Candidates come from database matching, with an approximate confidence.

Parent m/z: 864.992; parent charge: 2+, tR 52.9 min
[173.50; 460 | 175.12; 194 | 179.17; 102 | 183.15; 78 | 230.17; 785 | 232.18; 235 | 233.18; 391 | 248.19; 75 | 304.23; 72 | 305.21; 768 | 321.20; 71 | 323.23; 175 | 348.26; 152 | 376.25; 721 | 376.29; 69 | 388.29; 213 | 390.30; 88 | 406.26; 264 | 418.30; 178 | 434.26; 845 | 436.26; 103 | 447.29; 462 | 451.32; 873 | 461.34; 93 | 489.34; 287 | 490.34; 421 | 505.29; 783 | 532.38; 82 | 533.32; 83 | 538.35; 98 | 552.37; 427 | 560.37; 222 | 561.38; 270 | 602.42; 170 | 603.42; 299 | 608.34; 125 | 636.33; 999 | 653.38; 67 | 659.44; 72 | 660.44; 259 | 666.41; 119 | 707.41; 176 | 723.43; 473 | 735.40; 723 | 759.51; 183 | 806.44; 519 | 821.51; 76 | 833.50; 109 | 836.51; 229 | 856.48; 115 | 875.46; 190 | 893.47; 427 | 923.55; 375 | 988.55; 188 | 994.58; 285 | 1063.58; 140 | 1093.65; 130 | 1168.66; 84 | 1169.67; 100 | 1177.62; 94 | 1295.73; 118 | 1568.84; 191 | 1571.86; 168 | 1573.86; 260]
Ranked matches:
1. [TMTpro]-EAMVASLGNTK[TMTpro] - 99%
Modifications: a TMTpro tag on the N-terminus and a TMTpro tag on K11
Bonds covered: 10 of 10
Protein: Adenylate kinase 5 (Ak5, A0A8I6GL77)
Species: Rattus norvegicus
Precursor neutral mass: 1727.969 Da
Annotated peaks: 305.21 (intact tag); 406.26 (a1); 434.26 (b1); 451.32 (y1); 505.29 (b2); 552.37 (y2); 608.34 (a3); 636.33 (b3); 666.41 (y3); 707.41 (a4); 723.43 (y4); 735.40 (b4); 806.44 (b5); 836.51 (y5); 856.48 (p-NH3++); 875.46 (b6-H2O); 893.47 (b6); 923.55 (y6); 988.55 (b7-H2O); 994.58 (y7); 1063.58 (b8); 1093.65 (y8); 1177.62 (b9); 1295.73 (y10)

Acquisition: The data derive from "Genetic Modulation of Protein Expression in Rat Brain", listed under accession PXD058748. The sample is from Rattus norvegicus. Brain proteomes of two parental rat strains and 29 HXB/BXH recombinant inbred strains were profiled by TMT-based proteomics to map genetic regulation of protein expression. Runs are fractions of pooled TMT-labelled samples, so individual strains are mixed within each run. Conditions of this sample: material: whole brain. Peptides were generated by digestion with trypsin. Fragmentation was carried out by HCD, with Orbitrap Fusion as the instrument.